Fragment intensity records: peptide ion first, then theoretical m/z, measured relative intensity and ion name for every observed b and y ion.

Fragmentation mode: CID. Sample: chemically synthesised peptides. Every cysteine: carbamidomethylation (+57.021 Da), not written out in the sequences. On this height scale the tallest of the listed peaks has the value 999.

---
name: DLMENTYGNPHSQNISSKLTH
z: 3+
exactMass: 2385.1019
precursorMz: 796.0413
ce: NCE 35
productMz: [949.461,1013.982,760.384,841.916,674.852,892.440,1079.503,731.873,704.292,1116.024,672.367,489.201,626.326,360.159,1038.420,867.355,857.878,557.796,603.244,1114.585,899.495,229.118,785.452,744.315,585.336,1065.500,924.377,1272.531,257.124,370.208,514.280,1348.697,1027.553,901.394,498.303,450.251,680.285,944.910,1008.958,801.336,1135.472,1487.622,393.229,1714.749,1251.644,1359.563,1519.761,336.687,1888.813,1783.872,293.171,1601.665]
abundance: [999,882,839,716,535,482,455,106,102,94,71,70,65,58,52,48,43,38,37,25,23,23,22,21,21,16,16,13,11,11,9,8,7,6,6,6,5,5,5,4,3,3,2,2,2,1,1,1,1,1,1,1]
label: ["y17^2+","y18^2+","y14^2+","y15^2+","y12^2+","y16^2+","y19^2+","y13^2+","b6","b20^2+","y6","b4","y11^2+","b3","b9","b7","b15^2+","y10^2+","b5","y10","y8","b2","y7","b13^2+","y5","b19^2+","b8","b11","y2","y3","y9^2+","y12","y9","b16^2+","y4","y8^2+","b12^2+","b17^2+","b18^2+","b14^2+","b10","b13","y7^2+","b15","y11","b12","y14","y6^2+","b17","y16","y5^2+","b14"]

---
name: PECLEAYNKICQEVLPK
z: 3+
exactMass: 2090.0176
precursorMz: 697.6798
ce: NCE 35
productMz: [932.968,796.411,852.953,731.890,873.450,997.490,924.437,387.133,244.166,986.534,867.895,629.260,609.795,818.361,227.103,557.818,456.318,614.840,500.217,357.213,357.250,863.360,977.403,1105.498,713.419,585.361,493.771,1218.582,689.810,437.229,553.253,753.839,1114.629,1228.672,700.297,1462.772,1378.613,1391.735,1734.783,293.184,696.371,1635.714,1506.672]
abundance: [999,388,343,299,289,246,212,179,170,163,147,118,108,107,97,73,71,68,65,64,64,64,55,49,49,43,35,32,27,18,17,16,15,12,12,8,7,3,1,1,1,1,1]
label: ["y15^2+","y13^2+","y14^2+","y12^2+","y7","y16^2+","b15^2+","b3","y2","y8","b14^2+","b5","b10^2+","b13^2+","b2","y9^2+","y4","y10^2+","b4","y6^2+","y3","b7","b8","b9","y6","y5","y8^2+","b10","b11^2+","y7^2+","b9^2+","b12^2+","y9","y10","b6","y12","b11","y11","b14","y5^2+","y11^2+","b13","b12"]

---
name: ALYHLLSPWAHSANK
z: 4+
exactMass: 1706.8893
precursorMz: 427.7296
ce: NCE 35
productMz: [508.597,546.291,455.730,499.246,185.128,612.330,304.156,419.225,556.284,356.213,399.729,555.788,454.242,333.167,408.556,407.204,598.335,711.419,485.251,186.099,314.164,798.451,627.321,680.860,278.646,576.814,541.295,521.269,299.671,261.156,332.193,724.378,243.129,147.113,348.192,448.255,459.575,813.400,483.254,210.116,781.399,645.343,997.485,910.453,131.081]
abundance: [999,107,70,48,38,32,19,18,16,16,15,14,12,8,8,7,6,5,5,4,4,4,4,3,3,2,2,2,2,1,1,1,1,1,1,1,1,1,1,1,1,1,1,1,1]
label: ["y13^3+","y14^3+","y8^2+","y9^2+","b2","y11^2+","y8^3+","y4","y5","b6^2+","b7^2+","y10^2+","y12^3+","y9^3+","y11^3+","y7^2+","b5","b6","b4","y5^3+","y6^2+","b7","y6","y12^2+","y5^2+","b10^2+","b9^2+","b14^3+","b5^2+","y2","y3","b13^2+","b4^2+","y1","b3","b8^2+","b12^3+","y7","b13^3+","y4^2+","b14^2+","b11^2+","y9","y8","y2^2+"]

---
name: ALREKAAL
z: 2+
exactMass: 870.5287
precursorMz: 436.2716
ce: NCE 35
productMz: [687.415,370.724,344.211,669.404,400.753,185.128,335.206,598.367,203.139,740.441,341.230,470.272,132.102,299.687,531.314,274.176,800.499,402.271]
abundance: [999,726,668,318,302,283,208,167,76,56,35,32,28,24,21,16,14,12]
label: ["y6","b7^2+","y6^2+","b6","y7^2+","b2","b6^2+","b5","y2","b7","b3","b4","y1","b5^2+","y5","y3","y7","y4"]

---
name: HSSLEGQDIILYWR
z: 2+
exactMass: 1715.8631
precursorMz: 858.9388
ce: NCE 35
productMz: [1163.621,1492.779,637.346,1292.663,524.262,1193.616,750.430,1080.532,554.257,1579.812,978.541,1405.747,863.514,1356.679,967.448,361.198,1106.599,739.337,1542.759,425.214,611.278,703.377,312.130,646.835,790.409,582.314,678.843,746.893,484.228,540.770,597.312,370.172,854.364,427.686]
abundance: [999,903,554,491,473,404,394,387,343,315,312,294,276,270,269,260,168,150,113,89,80,36,31,26,25,24,21,16,6,6,5,4,1,1]
label: ["y9","y12","y4","y10","y3","b11","y5","b10","b5","y13","y7","y11","y6","b12","b9","y2","y8","b7","b13","b4","b6","y11^2+","b3","y10^2+","y13^2+","y9^2+","b12^2+","y12^2+","b9^2+","b10^2+","b11^2+","b7^2+","b8","b8^2+"]

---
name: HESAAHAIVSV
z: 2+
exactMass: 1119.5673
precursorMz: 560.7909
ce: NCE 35
productMz: [458.735,409.201,502.251,352.659,817.395,704.311,916.464,317.141,854.473,304.187,205.118,633.274,267.109,496.215,983.516,488.308,417.271,625.367,354.141,767.441,425.178,696.404,1003.496,492.261,427.740,248.611,313.187]
abundance: [999,669,393,323,175,74,70,64,61,49,44,43,38,22,22,17,15,14,8,6,5,5,3,2,2,1,1]
label: ["b9^2+","b8^2+","b10^2+","b7^2+","b8","b7","b9","b6^2+","y9","y3","y2","b6","b2","b5","y10","y5","y4","y6","b3","y8","b4","y7","b10","y10^2+","y9^2+","b5^2+","y6^2+"]

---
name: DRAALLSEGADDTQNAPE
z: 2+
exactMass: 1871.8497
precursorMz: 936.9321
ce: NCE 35
productMz: [1628.751,814.879,640.378,863.406,879.419,1233.487,856.452,779.361,984.511,1557.714,1017.412,727.410,527.294,1443.671,1099.538,1214.565,1346.571,1146.455,889.353,1315.612,913.474,659.299,414.210,774.326,1459.655,316.150,558.252,658.310,430.193,722.339,1601.729,1530.692,343.172,960.391,457.241,550.273,272.135,1757.830]
abundance: [999,905,405,359,322,272,252,157,153,145,127,124,121,118,117,107,88,87,77,70,62,59,46,44,41,36,34,34,27,24,20,18,16,14,9,8,7,1]
label: ["b16","b16^2+","b6","b17^2+","y17^2+","y12","b8","b15^2+","b10","b15","y10","b7","b5","b14","b11","b12","y13","y11","y8","b13","b9","y6","b4","y7","y14","y3","y5","b13^2+","y4","b14^2+","y16","y15","b3","y9","b9^2+","b11^2+","b2","y17"]